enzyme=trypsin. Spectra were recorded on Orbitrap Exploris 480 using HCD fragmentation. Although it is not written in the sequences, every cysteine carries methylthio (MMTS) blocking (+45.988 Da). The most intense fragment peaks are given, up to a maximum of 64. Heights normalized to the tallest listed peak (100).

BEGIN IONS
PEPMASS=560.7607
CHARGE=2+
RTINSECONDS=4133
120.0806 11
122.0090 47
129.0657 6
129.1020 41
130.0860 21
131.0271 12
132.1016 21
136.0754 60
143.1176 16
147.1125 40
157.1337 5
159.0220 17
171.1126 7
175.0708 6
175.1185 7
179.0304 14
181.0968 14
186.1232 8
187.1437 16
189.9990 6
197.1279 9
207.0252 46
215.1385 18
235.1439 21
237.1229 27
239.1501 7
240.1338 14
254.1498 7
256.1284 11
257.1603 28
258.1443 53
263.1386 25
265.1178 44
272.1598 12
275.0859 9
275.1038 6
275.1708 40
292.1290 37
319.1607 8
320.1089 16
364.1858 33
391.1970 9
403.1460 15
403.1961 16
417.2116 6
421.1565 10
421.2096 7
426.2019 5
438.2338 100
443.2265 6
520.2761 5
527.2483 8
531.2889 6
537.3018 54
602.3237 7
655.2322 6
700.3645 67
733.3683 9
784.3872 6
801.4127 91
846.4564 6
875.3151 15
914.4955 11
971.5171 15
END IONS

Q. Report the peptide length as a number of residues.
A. 9 residues in total.

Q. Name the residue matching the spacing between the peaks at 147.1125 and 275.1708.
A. The peaks are 128.0583 apart, matching glutamine (Q) with residue mass 128.0586.

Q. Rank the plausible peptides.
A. {"CGLTYVYQK": "99%"}

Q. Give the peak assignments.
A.
| m/z | ion |
|---|---|
| 122.01 | a1 |
| 129.10 | y1-18 |
| 130.09 | y1-17 |
| 136.08 | imm Y |
| 143.12 | int GL-28 |
| 147.11 | y1 |
| 171.11 | int GL |
| 179.03 | a2 |
| 187.14 | int LT-28 |
| 197.13 | int LT-18 |
| 207.03 | b2 |
| 215.14 | int LT |
| 235.14 | int YV-28 |
| 237.12 | int TY-28 |
| 254.15 | int GLT-18 |
| 257.16 | y2-18 |
| 258.14 | y2-17 |
| 263.14 | int YV |
| 265.12 | int TY |
| 272.16 | int GLT |
| 275.17 | y2 |
| 292.13 | int YQ |
| 320.11 | b3 |
| 364.19 | int TYV |
| 391.20 | int VYQ |
| 403.15 | b4-18 |
| 421.16 | b4 |
| 421.21 | y3-17 |
| 426.20 | int YVY |
| 438.23 | y3 |
| 520.28 | y4-17 |
| 527.25 | int TYVY |
| 537.30 | y4 |
| 700.36 | y5 |
| 784.39 | y6-17 |
| 801.41 | y6 |
| 914.50 | y7 |
| 971.52 | y8 |

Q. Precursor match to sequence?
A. Computed m/z 560.7619, giving -2.2 ppm error.

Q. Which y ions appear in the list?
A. y1, y2, y3, y4, y5, y6, y7 and y8.